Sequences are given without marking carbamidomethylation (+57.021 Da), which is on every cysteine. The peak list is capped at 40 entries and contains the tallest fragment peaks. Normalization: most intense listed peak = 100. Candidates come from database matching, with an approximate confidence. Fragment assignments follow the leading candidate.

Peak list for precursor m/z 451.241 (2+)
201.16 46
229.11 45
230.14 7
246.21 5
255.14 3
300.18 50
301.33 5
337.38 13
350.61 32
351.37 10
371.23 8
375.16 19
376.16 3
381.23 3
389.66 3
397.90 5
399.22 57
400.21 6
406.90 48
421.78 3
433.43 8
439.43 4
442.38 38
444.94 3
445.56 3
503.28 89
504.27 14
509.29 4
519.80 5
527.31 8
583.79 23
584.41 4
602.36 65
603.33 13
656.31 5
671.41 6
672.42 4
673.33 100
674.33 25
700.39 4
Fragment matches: y2 (246.21); y3 (375.16); y4 (503.28); y5 (602.36); y6 (673.33); y6 2+ (337.38); b2 (229.11); b3 (300.18); b4 (399.22); b5 (527.31); b7 2+ (406.90); y5-H2O (584.41); b4-H2O (381.23); b5-H2O (509.29); a2 (201.16); a4 (371.23); parent-H2O 2+ (442.38); y3 13C (376.16); b4 13C (400.21); y4 13C (504.27); y5 13C (603.33); y6 13C (674.33)
Interpretation: DLAVQERA
Estimated probability: 99%
PTMs: none
Chemical formula: C37H64N12O14
Bonds covered: 6 of 7
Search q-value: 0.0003
Source protein: Carboxypeptidase N subunit 2 (CPN2, P22792)
Protein positions: 469-476
Measured neutral mass: 900.467 Da
Specificity: one end was not made by the enzyme

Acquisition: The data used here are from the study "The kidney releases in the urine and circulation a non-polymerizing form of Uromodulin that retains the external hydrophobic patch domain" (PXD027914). Organism of origin: Homo sapiens. Sample details: method: Orbitrap Fusion Lumos, chymotrypsin digest, CID. For digestion, chymotrypsin was used. The method of fragmentation was CID. Fragment tolerance: 0.5 m/z.